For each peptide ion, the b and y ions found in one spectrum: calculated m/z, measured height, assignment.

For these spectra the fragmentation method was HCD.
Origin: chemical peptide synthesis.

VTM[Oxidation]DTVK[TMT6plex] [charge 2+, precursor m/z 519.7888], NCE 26
201.123[14.0] b2;
348.159[6.0] b3;
376.276[100.0] y1;
419.731[73.0] y5²⁺;
463.186[11.0] b4;
470.255[48.0] y6²⁺;
475.344[58.0] y2;
564.233[15.0] b5;
576.392[42.0] y3;
663.302[5.0] b6;
691.419[61.0] y4;
838.454[17.0] y5

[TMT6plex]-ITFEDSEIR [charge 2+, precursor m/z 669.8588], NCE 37
175.119[64.0] y1;
288.203[100.0] y2;
343.254[39.0] b1;
417.246[3.0] y3;
444.302[23.0] b2;
504.278[87.0] y4;
591.370[17.0] b3;
619.305[16.0] y5;
720.413[22.0] b4;
748.347[7.0] y6;
835.440[66.0] b5;
895.416[12.0] y7;
922.472[25.0] b6;
996.463[44.0] y8;
1051.515[45.0] b7

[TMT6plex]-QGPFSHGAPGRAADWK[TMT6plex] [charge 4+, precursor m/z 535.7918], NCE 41
120.081[4.0] imm F;
358.229[27.0] b1;
376.276[31.0] y1;
415.250[100.0] b2;
442.235[5.0] b6²⁺;
465.588[9.0] y11³⁺;
470.746[12.0] b7²⁺;
506.264[4.0] b8²⁺;
512.303[4.0] b3;
562.355[61.0] y2;
565.319[36.0] y8²⁺;
600.838[14.0] y9²⁺;
629.349[96.0] y10²⁺;
659.371[45.0] b4;
677.382[12.0] y3;
697.878[18.0] y11²⁺;
732.389[4.0] b13²⁺;
741.394[13.0] y12²⁺;
746.403[51.0] b5;
748.419[11.0] y4;
789.902[4.0] b14²⁺;
814.928[4.0] y13²⁺;
819.456[10.0] y5;
883.462[3.0] b6;
891.966[2.0] y15²⁺;
1011.521[3.0] b8;
1129.632[3.0] y8

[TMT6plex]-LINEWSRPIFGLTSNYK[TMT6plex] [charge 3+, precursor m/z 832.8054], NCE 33
343.254[100.0] b1;
376.276[42.8] y1;
456.338[57.1] b2;
539.339[14.3] y2;
564.822[57.1] b7²⁺;
699.424[42.8] b4;
740.414[28.6] y4;
841.462[28.6] y5;
899.496[28.6] y13²⁺;
1011.567[14.3] y7;
1021.039[28.6] y15²⁺;
1077.581[28.6] y16²⁺;
1368.772[28.6] y10

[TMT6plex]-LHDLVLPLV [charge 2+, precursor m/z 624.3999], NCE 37
231.170[25.0] y2;
328.223[64.0] y3;
343.254[14.0] b1;
354.716[100.0] b4²⁺;
404.250[38.0] b5²⁺;
441.307[7.0] y4;
460.792[6.0] b6²⁺;
480.313[11.0] b2;
509.318[2.0] b7²⁺;
595.340[86.0] b3;
708.424[79.0] b4;
807.493[84.0] b5;
920.577[34.0] b6

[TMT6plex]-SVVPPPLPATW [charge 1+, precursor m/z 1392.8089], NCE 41
205.097[10.0] y1;
306.145[23.0] y2;
317.202[84.0] b1;
416.271[100.0] b2;
474.235[18.0] y4;
515.339[42.0] b3;
587.319[2.0] y5;
612.392[5.0] b4;
684.372[3.0] y6;
781.424[22.0] y7;
878.477[2.0] y8

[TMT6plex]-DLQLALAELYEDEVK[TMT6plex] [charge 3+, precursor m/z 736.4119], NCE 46
345.197[17.0] b1;
376.276[57.0] y1;
458.281[18.0] b2;
475.344[23.0] y2;
586.340[93.0] b3;
604.387[15.0] y3;
699.424[68.0] b4;
719.414[16.0] y4;
770.461[100.0] b5;
848.456[9.0] y5;
883.545[22.0] b6;
954.582[12.0] b7;
1011.520[5.0] y6;
1083.625[10.0] b8;
1124.604[1.0] y7

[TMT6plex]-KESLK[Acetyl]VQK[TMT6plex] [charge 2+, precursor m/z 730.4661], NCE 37
376.276[100.0] y1;
487.308[10.0] b2;
504.334[16.0] y2;
603.403[14.0] y3;
857.529[13.0] b5;
956.598[5.0] b6;
1084.656[11.0] b7;
1102.667[3.0] y7

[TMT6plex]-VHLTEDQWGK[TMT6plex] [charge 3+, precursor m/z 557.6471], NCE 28
290.194[2.4] b3²⁺;
310.192[4.9] y3²⁺;
329.239[2.4] b1;
340.718[17.1] b4²⁺;
374.221[2.4] y4²⁺;
376.276[29.3] y1;
405.240[12.2] b5²⁺;
433.297[100.0] y2;
462.753[43.9] b6²⁺;
466.298[14.6] b2;
526.782[68.3] b7²⁺;
579.382[12.2] b3;
619.377[61.0] y3;
619.822[12.2] b8²⁺;
648.333[2.4] b9²⁺;
680.429[4.9] b4;
747.435[9.8] y4;
809.472[4.9] b5;
862.462[7.3] y5;
924.499[12.2] b6;
991.505[2.4] y6;
1052.557[14.6] b7

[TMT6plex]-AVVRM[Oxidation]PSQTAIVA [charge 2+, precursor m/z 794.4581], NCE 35
189.123[24.4] y2;
301.207[21.9] b1;
302.207[2.4] y3;
400.276[14.6] b2;
499.344[9.8] b3;
557.816[4.9] b8²⁺;
608.339[29.3] b9²⁺;
643.858[100.0] b10²⁺;
644.358[39.0] y12²⁺;
655.445[7.3] b4;
700.400[75.6] b11²⁺;
749.934[24.4] b12²⁺;
786.436[4.9] y8;
1286.709[4.9] b10;
1287.709[2.4] y12